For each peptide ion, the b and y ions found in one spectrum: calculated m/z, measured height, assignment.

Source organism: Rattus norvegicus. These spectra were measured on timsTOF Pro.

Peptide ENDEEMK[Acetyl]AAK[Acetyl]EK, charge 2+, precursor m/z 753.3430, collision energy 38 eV
(244.093, 24.8) [b2]
(276.155, 26.8) [y2]
(359.120, 25.2) [b3]
(446.261, 31.4) [y3]
(488.162, 42.0) [b4]
(517.298, 45.0) [y4]
(588.335, 100.0) [y5]
(617.205, 17.9) [b5]
(748.245, 18.2) [b6]
(758.441, 54.0) [y6]
(889.481, 10.6) [y7]
(918.351, 13.2) [b7]
(989.388, 19.5) [b8]
(1018.524, 21.9) [y8]
(1060.425, 19.2) [b9]
(1147.566, 17.2) [y9]
(1262.593, 7.0) [y10]

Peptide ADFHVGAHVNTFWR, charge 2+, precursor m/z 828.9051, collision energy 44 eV
(570.267, 100.0) [b5]
(627.289, 83.2) [b6]
(822.426, 58.4) [y6]
(959.485, 65.2) [y7]
(1087.543, 66.3) [y9]
(1186.612, 40.5) [y10]

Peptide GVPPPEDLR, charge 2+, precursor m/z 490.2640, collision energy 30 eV
(288.203, 100.0) [y2]
(532.273, 47.2) [y4]
(629.325, 43.8) [y5]
(726.378, 28.1) [y6]
(823.431, 36.0) [y7]

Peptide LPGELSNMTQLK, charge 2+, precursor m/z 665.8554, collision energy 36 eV
(211.144, 29.3) [b2]
(268.166, 25.5) [b3]
(397.208, 100.0) [b4]
(620.344, 44.2) [y5]
(842.408, 31.4) [b8]
(934.503, 54.5) [y8]
(1063.545, 11.2) [y9]
(1120.567, 36.9) [y10]
(1184.598, 23.6) [b11]
(1217.620, 2.3) [y11]

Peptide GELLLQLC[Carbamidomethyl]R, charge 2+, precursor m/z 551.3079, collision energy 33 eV
(300.155, 27.3) [b3]
(335.150, 75.4) [y2]
(413.239, 27.8) [b4]
(448.234, 23.5) [y3]
(576.292, 54.5) [y4]
(654.382, 17.1) [b6]
(689.376, 100.0) [y5]
(802.460, 94.1) [y6]
(915.544, 49.2) [y7]

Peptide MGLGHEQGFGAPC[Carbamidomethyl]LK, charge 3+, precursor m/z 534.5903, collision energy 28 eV
(302.153, 9.8) [b3]
(420.228, 26.2) [y3]
(496.234, 14.0) [b5]
(507.727, 44.4) [b10 2+]
(517.280, 100.0) [y4]
(588.317, 27.1) [y5]
(622.298, 33.6) [y11 2+]
(625.276, 29.4) [b6]
(645.339, 72.9) [y6]
(650.809, 40.6) [y12 2+]
(707.351, 59.3) [y13 2+]
(735.862, 63.6) [y14 2+]
(753.335, 21.5) [b7]
(792.407, 14.0) [y7]
(810.356, 43.0) [b8]
(849.429, 8.9) [y8]
(957.425, 16.8) [b9]
(977.487, 30.4) [y9]
(1106.530, 4.2) [y10]

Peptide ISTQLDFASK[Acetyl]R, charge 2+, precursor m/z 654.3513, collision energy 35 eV
(201.123, 41.5) [b2]
(345.224, 16.3) [y2]
(430.230, 15.6) [b4]
(432.257, 26.5) [y3]
(503.294, 17.9) [y4]
(543.314, 33.9) [b5]
(650.362, 19.5) [y5]
(658.341, 18.8) [b6]
(765.389, 100.0) [y6]
(805.409, 18.2) [b7]
(878.473, 87.2) [y7]
(1006.532, 23.0) [y8]
(1107.579, 10.2) [y9]
(1194.611, 18.2) [y10]

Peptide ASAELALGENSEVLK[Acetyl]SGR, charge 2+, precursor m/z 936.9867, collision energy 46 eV
(232.140, 67.4) [y2]
(319.172, 40.8) [y3]
(359.156, 43.2) [b4]
(472.240, 52.1) [b5]
(489.278, 28.4) [y4]
(543.277, 95.3) [b6]
(602.362, 40.8) [y5]
(656.361, 100.0) [b7]
(701.430, 74.6) [y6]
(713.383, 37.9) [b8]
(830.473, 46.1) [y7]
(842.425, 43.2) [b9]
(917.505, 52.1) [y8]
(956.468, 34.3) [b10]
(1031.548, 28.4) [y9]
(1043.500, 31.4) [b11]
(1160.591, 33.1) [y10]
(1172.543, 23.7) [b12]
(1217.612, 72.8) [y11]
(1271.611, 27.8) [b13]
(1330.696, 29.0) [y12]
(1384.695, 11.8) [b14]
(1401.733, 42.6) [y13]

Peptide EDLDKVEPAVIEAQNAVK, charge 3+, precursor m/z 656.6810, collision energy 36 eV
(431.261, 39.7) [y4]
(463.727, 55.2) [b8 2+]
(548.780, 51.6) [b10 2+]
(559.320, 29.4) [y5]
(570.325, 39.7) [y11 2+]
(630.357, 43.3) [y6]
(684.380, 26.3) [y13 2+]
(700.351, 33.0) [b6]
(759.400, 71.6) [y7]
(805.941, 34.0) [y15 2+]
(829.394, 100.0) [b7]
(872.484, 55.2) [y8]
(971.552, 46.4) [y9]
(997.484, 61.3) [b9]
(1042.589, 24.7) [y10]
(1096.552, 51.6) [b10]
(1139.642, 26.8) [y11]
(1209.636, 29.4) [b11]
(1268.684, 10.8) [y12]